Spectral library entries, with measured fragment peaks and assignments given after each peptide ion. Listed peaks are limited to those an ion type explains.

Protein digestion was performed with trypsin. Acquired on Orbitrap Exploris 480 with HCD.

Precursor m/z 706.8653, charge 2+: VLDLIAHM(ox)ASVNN
(133.061,60)(y1)  (159.113,11)(int SV-CO)  (185.165,93)(a2)  (187.108,14)(int SV)  (213.159,62)(b2)  (214.119,20)(int VN)
(229.093,17)(y2-H2O)  (230.077,64)(y2-NH3)  (247.103,100)(y2)  (328.188,67)(b3)  (329.146,10)(y3-NH3)  (342.204,14)(int LDL)
(356.140,9)(int AHM(ox))  (413.277,11)(a4)  (441.272,25)(b4)  (525.273,10)(b10-H2O++)  (534.282,12)(b10++)  (762.452,15)(b7)
(788.344,9)(y7)  (842.350,9)(y8-NH3)  (859.365,17)(y8)  (909.479,30)(b8)  (980.526,34)(b9)  (1049.538,35)(b10-H2O)
(1067.553,48)(b10)  (1136.569,10)(y11-CH4SO)  (1148.610,44)(b11-H2O)  (1166.622,27)(b11)  (1183.532,16)(y11-NH3)  (1200.571,19)(y11)
(1280.666,16)(b12)
Match confidence: 99%

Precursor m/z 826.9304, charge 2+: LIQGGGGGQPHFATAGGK
(101.071,56)(Imm-Q)  (129.102,28)(y1-H2O)  (147.113,31)(y1)  (199.180,66)(a2)  (227.175,26)(b2)  (261.156,23)(y3)
(433.242,19)(y5)  (504.277,23)(y6)  (649.817,20)(y15++)  (651.347,19)(y7)  (704.837,33)(y16-H2O++)  (705.335,100)(y16-NH3++)
(713.844,55)(y16++)  (818.409,31)(parent-NH3++)  (885.458,78)(y9)  (1241.605,19)(y14)  (1298.622,66)(y15)
Match confidence: 99%

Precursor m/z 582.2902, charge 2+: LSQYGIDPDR
(101.071,75)(Imm-Q)  (136.076,29)(Imm-Y)  (143.118,9)(int GI-CO)  (171.112,11)(int GI)  (173.128,18)(a2)  (175.119,26)(y1)
(183.113,8)(b2-H2O)  (201.123,15)(b2)  (216.098,19)(int SQ)  (311.171,20)(b3-H2O)  (329.181,11)(b3)  (387.198,100)(y3)
(473.224,22)(y8-H2O++)  (502.225,30)(y4)  (615.310,11)(y5)  (672.331,83)(y6)  (835.394,78)(y7)  (946.428,12)(y8-NH3)
(963.451,14)(y8)  (1050.484,20)(y9)
Match confidence: 99%